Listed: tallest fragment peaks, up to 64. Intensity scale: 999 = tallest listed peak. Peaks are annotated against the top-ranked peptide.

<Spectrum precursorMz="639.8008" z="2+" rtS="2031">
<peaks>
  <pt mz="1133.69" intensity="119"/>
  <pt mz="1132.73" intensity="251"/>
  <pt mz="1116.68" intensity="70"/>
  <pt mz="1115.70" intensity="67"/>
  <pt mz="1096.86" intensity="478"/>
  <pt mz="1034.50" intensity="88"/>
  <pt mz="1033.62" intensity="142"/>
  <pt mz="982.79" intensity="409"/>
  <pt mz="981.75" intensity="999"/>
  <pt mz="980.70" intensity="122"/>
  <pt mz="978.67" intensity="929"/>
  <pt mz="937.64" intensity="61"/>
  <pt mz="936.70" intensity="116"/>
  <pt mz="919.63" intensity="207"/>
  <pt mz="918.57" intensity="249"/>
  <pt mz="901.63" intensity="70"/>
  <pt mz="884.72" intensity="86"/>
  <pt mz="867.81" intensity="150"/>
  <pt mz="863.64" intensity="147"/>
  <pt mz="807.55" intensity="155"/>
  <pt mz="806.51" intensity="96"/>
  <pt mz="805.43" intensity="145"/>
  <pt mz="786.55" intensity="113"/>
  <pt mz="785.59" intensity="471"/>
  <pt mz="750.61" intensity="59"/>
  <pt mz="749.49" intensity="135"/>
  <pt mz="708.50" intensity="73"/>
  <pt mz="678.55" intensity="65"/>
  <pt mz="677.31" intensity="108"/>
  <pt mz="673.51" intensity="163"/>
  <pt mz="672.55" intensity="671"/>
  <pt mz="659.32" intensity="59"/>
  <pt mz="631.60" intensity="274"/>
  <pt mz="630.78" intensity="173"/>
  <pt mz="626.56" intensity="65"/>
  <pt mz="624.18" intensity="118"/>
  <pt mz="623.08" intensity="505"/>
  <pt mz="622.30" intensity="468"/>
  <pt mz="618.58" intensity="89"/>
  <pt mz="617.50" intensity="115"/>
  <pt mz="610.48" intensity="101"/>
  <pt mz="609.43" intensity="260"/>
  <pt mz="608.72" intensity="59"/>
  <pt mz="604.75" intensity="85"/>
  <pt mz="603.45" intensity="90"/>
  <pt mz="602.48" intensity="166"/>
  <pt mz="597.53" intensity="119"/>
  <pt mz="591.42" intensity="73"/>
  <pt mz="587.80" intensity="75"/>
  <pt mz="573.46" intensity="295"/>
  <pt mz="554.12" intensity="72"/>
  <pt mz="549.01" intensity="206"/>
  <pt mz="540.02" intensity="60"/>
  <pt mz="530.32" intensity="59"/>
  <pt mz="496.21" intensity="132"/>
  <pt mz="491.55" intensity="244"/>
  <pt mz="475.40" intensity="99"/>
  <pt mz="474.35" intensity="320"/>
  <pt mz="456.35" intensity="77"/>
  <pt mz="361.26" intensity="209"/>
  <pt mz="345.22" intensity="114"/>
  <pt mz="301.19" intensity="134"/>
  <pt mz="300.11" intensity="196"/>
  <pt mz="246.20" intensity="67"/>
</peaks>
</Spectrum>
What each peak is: y2 = 246.20; y3 = 361.26; y4 = 474.35; y5 = 602.48; y6 = 749.49; y7 = 863.64; y8 = 978.67; y9(2+) = 554.12; b4 = 530.32; b5 = 677.31; b6 = 805.43; b7 = 918.57; b8 = 1033.62; b9 = 1132.73; y4-H2O = 456.35; b5-H2O = 659.32; b7-NH3 = 901.63; b9-NH3 = 1115.70; y4 M+1 = 475.40; y6 M+1 = 750.61; b6 M+1 = 806.51; b8 M+1 = 1034.50; b9 M+1 = 1133.69
Proposed peptide: [Carbamidomethyl]-DQDNFQLDVK (prob. 0.75); or D[Carbamidomethyl]QDNFQLDVK (prob. 0.10)
Protein match: Ribonucleoside-diphosphate reductase (TS59_0936, A0AAE2EI24); Neutral mass: 1277.587 Da

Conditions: The study covers Mycoplasmoides genitalium G37 and Mycoplasma mycoides subsp. capri str. GM12. Experimental condition: strain: JCVI-Syn3A; material: membrane-enriched cell fraction; genotype: synthetic minimal genome; medium: SP4 medium with 3 mg/mL maltose; time: stationary phase; extract: trypsin/Lys-C digest, C18 cleanup. The peptides come from proteins digested with trypsin. MS used: LTQ Orbitrap Velos Pro. Low-resolution MS/MS; allow 0.5 m/z on fragment masses.